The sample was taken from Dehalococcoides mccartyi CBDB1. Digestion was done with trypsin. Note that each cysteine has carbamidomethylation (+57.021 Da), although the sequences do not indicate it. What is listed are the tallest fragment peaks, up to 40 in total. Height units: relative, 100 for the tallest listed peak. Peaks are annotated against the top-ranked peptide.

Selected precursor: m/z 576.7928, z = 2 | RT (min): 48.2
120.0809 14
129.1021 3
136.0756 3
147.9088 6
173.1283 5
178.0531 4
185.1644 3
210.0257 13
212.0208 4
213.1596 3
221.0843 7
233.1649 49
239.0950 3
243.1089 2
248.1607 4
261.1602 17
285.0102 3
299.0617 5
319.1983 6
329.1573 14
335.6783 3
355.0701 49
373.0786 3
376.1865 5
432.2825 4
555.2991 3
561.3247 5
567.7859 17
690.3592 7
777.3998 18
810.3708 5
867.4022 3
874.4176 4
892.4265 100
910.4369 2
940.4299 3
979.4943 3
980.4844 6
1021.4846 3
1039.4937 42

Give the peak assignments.
120.0809 [imm F], 129.1021 [y(1)-H2O+], 233.1649 [a(2)+], 248.1607 [y(2)+], 261.1602 [b(2)+], 319.1983 [y(3)+], 376.1865 [b(3)+], 432.2825 [y(4)+], 561.3247 [y(5)+], 567.7859 [precursor-H2O++], 777.3998 [y(7)+], 874.4176 [y(8)-H2O+], 892.4265 [y(8)+], 1021.4846 [y(9)-H2O+], 1039.4937 [y(9)+]

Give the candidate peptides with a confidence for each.
IFDSEELATK, probability 99%

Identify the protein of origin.
Dihydroxy-acid dehydratase (ilvD, Q3ZXH9), residues 407 to 416.

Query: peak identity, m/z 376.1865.
Ion: b(3)+. m/z: 376.1865. Corresponds to the first 3 residues (IFD), charge 1+.

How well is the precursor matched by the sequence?
With a calculated m/z of 576.7928, the error comes to 0.0 ppm.